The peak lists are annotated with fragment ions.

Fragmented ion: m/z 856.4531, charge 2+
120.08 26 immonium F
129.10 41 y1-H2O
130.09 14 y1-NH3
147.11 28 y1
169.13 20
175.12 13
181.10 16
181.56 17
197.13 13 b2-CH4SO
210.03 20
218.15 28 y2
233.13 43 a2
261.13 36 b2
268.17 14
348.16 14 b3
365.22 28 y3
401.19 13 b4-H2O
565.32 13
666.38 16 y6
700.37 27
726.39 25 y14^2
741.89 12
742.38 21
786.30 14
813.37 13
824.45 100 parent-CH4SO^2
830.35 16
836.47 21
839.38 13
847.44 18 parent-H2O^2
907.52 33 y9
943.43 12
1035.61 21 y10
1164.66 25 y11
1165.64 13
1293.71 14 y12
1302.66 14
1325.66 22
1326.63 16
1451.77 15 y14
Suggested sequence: M[+15.9949]LSAEEKAAVTSLFAK (confidence 0.99)
Chemical formula: C75H126N18O25S
Precursor mass error: +3.2 ppm
Bond coverage: 10 of 15
Taxon: Bos taurus
Measured neutral mass: 1710.892 Da

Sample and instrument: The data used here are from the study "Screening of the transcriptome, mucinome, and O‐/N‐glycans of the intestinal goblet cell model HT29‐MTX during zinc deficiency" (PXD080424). Taxonomy: Homo sapiens. The protease used was trypsin. Spectra from Orbitrap Eclipse, fragmentation method HCD.